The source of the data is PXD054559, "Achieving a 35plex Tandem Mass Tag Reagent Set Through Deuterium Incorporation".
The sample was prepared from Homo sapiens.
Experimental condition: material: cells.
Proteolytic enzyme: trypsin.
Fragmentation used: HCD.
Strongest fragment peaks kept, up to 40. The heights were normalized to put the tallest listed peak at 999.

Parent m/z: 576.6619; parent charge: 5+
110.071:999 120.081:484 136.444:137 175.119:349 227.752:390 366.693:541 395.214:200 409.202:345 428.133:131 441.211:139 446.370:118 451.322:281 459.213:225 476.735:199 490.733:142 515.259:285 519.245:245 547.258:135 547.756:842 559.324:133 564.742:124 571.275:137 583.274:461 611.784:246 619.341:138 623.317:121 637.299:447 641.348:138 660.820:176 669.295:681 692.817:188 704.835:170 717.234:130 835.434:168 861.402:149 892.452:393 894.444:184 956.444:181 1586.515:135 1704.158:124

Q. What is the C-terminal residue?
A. R = arginine.

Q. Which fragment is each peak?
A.
ion	m/z
y1 +R	175.12
y3 +HM[Oxidation]	459.21
y8	956.44
y9^2 +H	547.26
y12^2 +SGF	692.82
b4	623.32
b6^2 +HG	409.20
b7^2 +Y	490.73
b8^2 +G	519.25
b9^2 +G	547.76
b10^2 +A	583.27
b11^2 +G	611.78
b12^2 +D	669.30
y3-CH4SO	395.21
y5-CH4SO	641.35
y7-CH4SO	835.43
y8-CH4SO	892.45
y9-CH4SO^2	515.26
y12-CH4SO^2	660.82
immonium H	110.07
immonium F	120.08

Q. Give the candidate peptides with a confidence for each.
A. [TMTpro]-GM[Oxidation]GGHGYGGAGDASSGFHGGHFVHM[Oxidation]R
ID confidence: very strong
Other candidates: -

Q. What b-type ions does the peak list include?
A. b4, b6, b7, b8, b9, b10, b11 and b12.

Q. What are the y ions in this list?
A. y1, y3, y8, y9 and y12.